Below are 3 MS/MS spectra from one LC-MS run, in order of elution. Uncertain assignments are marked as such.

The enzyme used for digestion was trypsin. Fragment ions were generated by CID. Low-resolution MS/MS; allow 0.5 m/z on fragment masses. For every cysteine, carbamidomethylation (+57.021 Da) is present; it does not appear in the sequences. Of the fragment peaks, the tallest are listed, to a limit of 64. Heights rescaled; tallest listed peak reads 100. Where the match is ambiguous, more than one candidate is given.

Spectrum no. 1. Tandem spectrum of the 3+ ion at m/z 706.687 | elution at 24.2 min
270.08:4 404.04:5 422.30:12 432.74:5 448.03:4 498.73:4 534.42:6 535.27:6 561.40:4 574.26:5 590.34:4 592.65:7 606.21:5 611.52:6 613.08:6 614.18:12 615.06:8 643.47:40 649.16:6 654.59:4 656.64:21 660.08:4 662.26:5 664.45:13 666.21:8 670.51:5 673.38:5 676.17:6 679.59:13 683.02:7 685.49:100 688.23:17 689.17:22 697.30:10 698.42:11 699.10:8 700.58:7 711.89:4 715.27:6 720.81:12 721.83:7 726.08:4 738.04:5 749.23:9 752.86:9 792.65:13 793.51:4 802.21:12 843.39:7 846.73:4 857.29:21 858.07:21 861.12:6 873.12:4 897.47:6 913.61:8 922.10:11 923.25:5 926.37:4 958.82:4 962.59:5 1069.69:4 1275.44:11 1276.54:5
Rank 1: IRDQM[Oxidation]AATEQDKTPLQQ[Deamidated]K (65%) or IRDQM[Oxidation]AATEQDKTPLQ[Deamidated]QK (35%)
Too few site-determining ions to place the modification firmly.
Observed mass: 2117.039 Da
Ion assignments for the first candidate:
270.08 4 b2
404.04 5 y3
422.30 12 y7++
432.74 5 ?
448.03 4 ?
498.73 4 ?
534.42 6 ?
535.27 6 ?
561.40 4 ?
574.26 5 ?
590.34 4 ?
592.65 7 ?
606.21 5 ?
611.52 6 ?
613.08 6 ?
614.18 12 y5
615.06 8 ?
643.47 40 ?
649.16 6 ?
654.59 4 ?
656.64 21 ?
660.08 4 b5
662.26 5 ?
664.45 13 ?
666.21 8 ?
670.51 5 ?
673.38 5 ?
676.17 6 ?
679.59 13 ?
683.02 7 ?
685.49 100 y12-H2O++
688.23 17 ?
689.17 22 ?
697.30 10 y6-H2O
698.42 11 ?
699.10 8 ?
700.58 7 ?
711.89 4 ?
715.27 6 y6
720.81 12 y13-H2O++
721.83 7 ?
726.08 4 ?
738.04 5 ?
749.23 9 ?
752.86 9 b13++
792.65 13 b14-H2O++ or b14-NH3++
793.51 4 ?
802.21 12 b7
843.39 7 y7
846.73 4 ?
857.29 21 ?
858.07 21 ?
861.12 6 ?
873.12 4 ?
897.47 6 ?
913.61 8 ?
922.10 11 b16++
923.25 5 ?
926.37 4 ?
958.82 4 ?
962.59 5 ?
1069.69 4 ?
1275.44 11 b11
1276.54 5 b11 isotope

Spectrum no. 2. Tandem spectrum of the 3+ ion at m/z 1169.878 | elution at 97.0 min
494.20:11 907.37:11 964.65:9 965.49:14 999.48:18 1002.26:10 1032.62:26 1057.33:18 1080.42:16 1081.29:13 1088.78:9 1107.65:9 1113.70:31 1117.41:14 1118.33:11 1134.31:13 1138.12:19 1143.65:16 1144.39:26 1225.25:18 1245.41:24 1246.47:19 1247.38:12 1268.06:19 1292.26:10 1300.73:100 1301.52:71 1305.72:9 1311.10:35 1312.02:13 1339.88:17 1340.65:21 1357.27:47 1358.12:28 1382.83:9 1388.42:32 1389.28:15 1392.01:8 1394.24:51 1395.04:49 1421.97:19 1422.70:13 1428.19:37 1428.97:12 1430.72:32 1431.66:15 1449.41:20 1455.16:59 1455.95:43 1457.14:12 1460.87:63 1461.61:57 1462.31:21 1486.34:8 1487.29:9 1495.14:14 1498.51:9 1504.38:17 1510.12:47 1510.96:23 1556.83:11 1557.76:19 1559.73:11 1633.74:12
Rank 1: IEFEQFLPMMQAISN[Deamidated]NKDQGGYEDFVEGLR as its M+1 isotope (20%) or IEFEQFLPMMQAISNN[Deamidated]KDQ[Deamidated]GGYEDFVEGLR (10%) or IEFEQFLPMMQAISN[Deamidated]NKDQ[Deamidated]GGYEDFVEGLR (10%) or IEFEQFLPMMQAISN[Deamidated]N[Deamidated]KDQGGYEDFVEGLR (10%)
Observed mass: 3506.612 Da (M+1 peak)
Ion assignments for the first candidate:
494.20 11 ?
907.37 11 b7
964.65 9 y8
965.49 14 ?
999.48 18 ?
1002.26 10 ?
1032.62 26 ?
1057.33 18 y19++
1080.42 16 ?
1081.29 13 ?
1088.78 9 ?
1107.65 9 ?
1113.70 31 ?
1117.41 14 ?
1118.33 11 ?
1134.31 13 ?
1138.12 19 ?
1143.65 16 ?
1144.39 26 ?
1225.25 18 ?
1245.41 24 ?
1246.47 19 ?
1247.38 12 ?
1268.06 19 ?
1292.26 10 ?
1300.73 100 y23++
1301.52 71 ?
1305.72 9 ?
1311.10 35 ?
1312.02 13 ?
1339.88 17 ?
1340.65 21 ?
1357.27 47 y24++
1358.12 28 ?
1382.83 9 ?
1388.42 32 ?
1389.28 15 ?
1392.01 8 ?
1394.24 51 b24++
1395.04 49 ?
1421.97 19 ?
1422.70 13 ?
1428.19 37 ?
1428.97 12 ?
1430.72 32 y25++
1431.66 15 ?
1449.41 20 ?
1455.16 59 ?
1455.95 43 ?
1457.14 12 ?
1460.87 63 ?
1461.61 57 ?
1462.31 21 ?
1486.34 8 ?
1487.29 9 ?
1495.14 14 y26++
1498.51 9 ?
1504.38 17 ?
1510.12 47 ?
1510.96 23 ?
1556.83 11 ?
1557.76 19 ?
1559.73 11 ?
1633.74 12 ?

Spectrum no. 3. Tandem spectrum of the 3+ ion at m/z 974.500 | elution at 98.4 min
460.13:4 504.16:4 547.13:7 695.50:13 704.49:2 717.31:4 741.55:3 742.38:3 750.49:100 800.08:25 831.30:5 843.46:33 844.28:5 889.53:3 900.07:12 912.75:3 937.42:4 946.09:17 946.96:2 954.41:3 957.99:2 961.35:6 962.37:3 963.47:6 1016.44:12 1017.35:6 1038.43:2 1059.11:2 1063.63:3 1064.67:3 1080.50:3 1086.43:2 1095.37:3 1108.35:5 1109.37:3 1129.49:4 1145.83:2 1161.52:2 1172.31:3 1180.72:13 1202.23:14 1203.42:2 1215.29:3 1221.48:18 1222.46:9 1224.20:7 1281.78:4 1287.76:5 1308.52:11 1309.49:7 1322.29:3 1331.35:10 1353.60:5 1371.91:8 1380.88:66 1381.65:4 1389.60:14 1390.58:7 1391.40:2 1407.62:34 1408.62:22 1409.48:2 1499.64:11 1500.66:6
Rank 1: GLYGIN[Deamidated]EDIFLSVPCILGQNGISDVVK (20%) or GLYGINEDIFLSVPCILGQNGISDVVK as its M+1 isotope (20%)
Observed mass: 2920.478 Da
Ion assignments for the first candidate:
460.13 4 y4
504.16 4 b5
547.13 7 y5
695.50 13 ?
704.49 2 ?
717.31 4 y7
741.55 3 ?
742.38 3 ?
750.49 100 y14++
800.08 25 y15++
831.30 5 ?
843.46 33 y16++
844.28 5 ?
889.53 3 ?
900.07 12 y17++
912.75 3 ?
937.42 4 ?
946.09 17 ?
946.96 2 ?
954.41 3 ?
957.99 2 ?
961.35 6 ?
962.37 3 ?
963.47 6 ?
1016.44 12 y10
1017.35 6 y10 isotope
1038.43 2 ?
1059.11 2 ?
1063.63 3 ?
1064.67 3 ?
1080.50 3 ?
1086.43 2 ?
1095.37 3 ?
1108.35 5 ?
1109.37 3 ?
1129.49 4 y11
1145.83 2 ?
1161.52 2 ?
1172.31 3 ?
1180.72 13 ?
1202.23 14 ?
1203.42 2 ?
1215.29 3 ?
1221.48 18 ?
1222.46 9 ?
1224.20 7 ?
1281.78 4 ?
1287.76 5 ?
1308.52 11 ?
1309.49 7 ?
1322.29 3 ?
1331.35 10 ?
1353.60 5 ?
1371.91 8 ?
1380.88 66 ?
1381.65 4 ?
1389.60 14 ?
1390.58 7 ?
1391.40 2 ?
1407.62 34 ?
1408.62 22 ?
1409.48 2 ?
1499.64 11 y14
1500.66 6 y14 isotope